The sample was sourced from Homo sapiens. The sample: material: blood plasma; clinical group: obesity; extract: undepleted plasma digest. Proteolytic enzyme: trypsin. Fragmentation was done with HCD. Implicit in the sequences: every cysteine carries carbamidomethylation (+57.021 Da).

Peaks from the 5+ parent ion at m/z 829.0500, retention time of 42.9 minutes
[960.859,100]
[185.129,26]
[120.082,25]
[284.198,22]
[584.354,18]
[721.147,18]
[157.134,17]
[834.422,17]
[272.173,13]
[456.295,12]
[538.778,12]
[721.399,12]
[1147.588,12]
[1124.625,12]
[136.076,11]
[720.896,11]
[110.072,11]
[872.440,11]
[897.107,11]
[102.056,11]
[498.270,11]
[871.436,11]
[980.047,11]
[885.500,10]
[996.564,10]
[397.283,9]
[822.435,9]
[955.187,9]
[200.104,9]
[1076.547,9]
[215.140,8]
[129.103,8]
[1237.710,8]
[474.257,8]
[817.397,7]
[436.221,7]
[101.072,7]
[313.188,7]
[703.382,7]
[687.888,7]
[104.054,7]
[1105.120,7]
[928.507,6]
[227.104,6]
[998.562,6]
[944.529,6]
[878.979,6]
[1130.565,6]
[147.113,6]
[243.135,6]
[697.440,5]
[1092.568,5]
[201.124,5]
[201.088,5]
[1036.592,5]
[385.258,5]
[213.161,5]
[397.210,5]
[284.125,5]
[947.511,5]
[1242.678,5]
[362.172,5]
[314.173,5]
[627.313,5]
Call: LTLNFNMLEALPEGLFQHLAALESLHLQGNQLQALPR as its M+1 isotope
Probability correct: 0.85
Next best: other [0.15]
Modifications: none
Chemical formula: C187H299N51O53S
Theoretical neutral mass: 4139.1990 Da
Intensity explained: 69%
Bonds covered: 23 of 36
Protein: Carboxypeptidase N subunit 2 (CPN2, P22792)
Observed mass: 4140.214 Da (M+1 peak)
Fragment annotation:
960.86  y26³⁺
185.13  int. AL
120.08  imm(F)
584.35  y5
157.13  int. AL-CO
834.42  b7
272.17  y2
456.30  y4
1147.59  b10
1124.63  y10
110.07  imm(H)
102.06  imm(E)
980.05  y18²⁺
885.50  y24³⁺
996.56  y9
200.10  int. QA
1076.55  b9
215.14  b2
1237.71  y11
817.40  b7-NH3
101.07  imm(Q)
313.19  int. LQA
703.38  b6
687.89  y12²⁺
104.05  imm(M)
1105.12  y20²⁺
928.51  y25³⁺
227.10  int. PE
998.56  y27³⁺
944.53  y17²⁺
1130.57  b10-NH3
243.14  int. LE
697.44  y6
201.12  int. SL
201.09  int. EA
1036.59  y19²⁺
385.26  y3
397.21  int. LPEG
284.13  int. PEG
947.51  b8
1242.68  y22²⁺
314.17  int. LEA